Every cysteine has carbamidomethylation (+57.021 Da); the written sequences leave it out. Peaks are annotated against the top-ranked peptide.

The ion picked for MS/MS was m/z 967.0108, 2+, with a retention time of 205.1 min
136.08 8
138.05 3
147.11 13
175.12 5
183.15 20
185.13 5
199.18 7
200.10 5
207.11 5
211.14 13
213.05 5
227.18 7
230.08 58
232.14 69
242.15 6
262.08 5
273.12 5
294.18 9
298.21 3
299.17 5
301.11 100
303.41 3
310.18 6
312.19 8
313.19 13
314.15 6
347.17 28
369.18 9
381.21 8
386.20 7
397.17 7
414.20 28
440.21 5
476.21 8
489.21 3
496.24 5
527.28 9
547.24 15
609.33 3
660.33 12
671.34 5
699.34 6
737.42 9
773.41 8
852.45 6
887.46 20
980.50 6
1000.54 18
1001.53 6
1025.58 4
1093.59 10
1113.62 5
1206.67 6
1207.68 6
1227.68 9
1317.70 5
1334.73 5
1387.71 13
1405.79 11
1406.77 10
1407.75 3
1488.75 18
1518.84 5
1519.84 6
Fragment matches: 147.11 (y1+ +K), 310.18 (y2+ +Y), 381.21 (y3+ +A), 496.24 (y4+ +D), 609.33 (y5+ +L), 737.42 (y6+ +K), 852.45 (y7+ +D), 980.50 (y8+ +Q), 1093.59 (y9+ +I), 1206.67 (y10+ +L), 1334.73 (y11+ +Q), 230.08 (b2+ +DN), 301.11 (b3+ +A), 414.20 (b4+ +L), 527.28 (b5+ +L), 1317.70 (y11-NH3+), 213.05 (b2-NH3+), 397.17 (b4-NH3+), 273.12 (a3+), 386.20 (a4+), 185.13 (internal AL), 199.18 (internal LL-CO), 200.10 (internal AQ), 227.18 (internal LL), 242.15 (internal QL), 298.21 (internal ALL), 299.17 (internal NAL), 313.19 (internal LAQ), 136.08 (immonium Y), 1207.68 (y10+ 13C)
ID: DNALLAQLIQDKLDAYK via the M+1 peak
Match confidence: moderate
Could also be: DNALLAQ(+0.98)LIQDKLDAYK (very weak)
Deamidation and a 13C precursor both add about 1 Da.
Species: Felis catus
Neutral mass: 1932.007 Da (M+1 peak)

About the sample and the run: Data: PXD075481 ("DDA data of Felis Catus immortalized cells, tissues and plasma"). The specimen is from Felis catus. Sample conditions: material: brain tissue; health: healthy. Proteolysis: trypsin. MS/MS on Q Exactive HF, fragmentation by HCD.